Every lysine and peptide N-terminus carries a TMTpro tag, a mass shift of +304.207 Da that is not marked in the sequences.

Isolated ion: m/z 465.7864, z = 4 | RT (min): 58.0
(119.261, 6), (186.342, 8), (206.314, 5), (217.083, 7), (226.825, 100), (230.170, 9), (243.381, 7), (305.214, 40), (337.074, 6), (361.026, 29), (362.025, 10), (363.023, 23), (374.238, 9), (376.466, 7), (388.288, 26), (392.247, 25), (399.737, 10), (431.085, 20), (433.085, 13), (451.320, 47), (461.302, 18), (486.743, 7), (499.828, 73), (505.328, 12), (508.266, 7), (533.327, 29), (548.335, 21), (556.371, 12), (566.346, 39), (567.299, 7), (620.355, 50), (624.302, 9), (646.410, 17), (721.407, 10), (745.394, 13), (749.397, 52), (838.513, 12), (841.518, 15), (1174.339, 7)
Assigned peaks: y1 at 451.32 | y2 at 566.35 | y3²⁺ at 499.83 | y4²⁺ at 556.37 | b1 at 392.25 | b2 at 505.33 | b3 at 620.36 | b4 at 749.40 | y2-H2O at 548.34 | a4 at 721.41 | whole tag at 305.21
Best hit: SLDEIKDK - 99%
Modifications: only the fixed ones
Mass error: -1.1 ppm
Intensity explained: 47%
Cleavages seen: 7 of 7
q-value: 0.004

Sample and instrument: Proteins were cut into peptides with trypsin. The instrument was Orbitrap Fusion Lumos.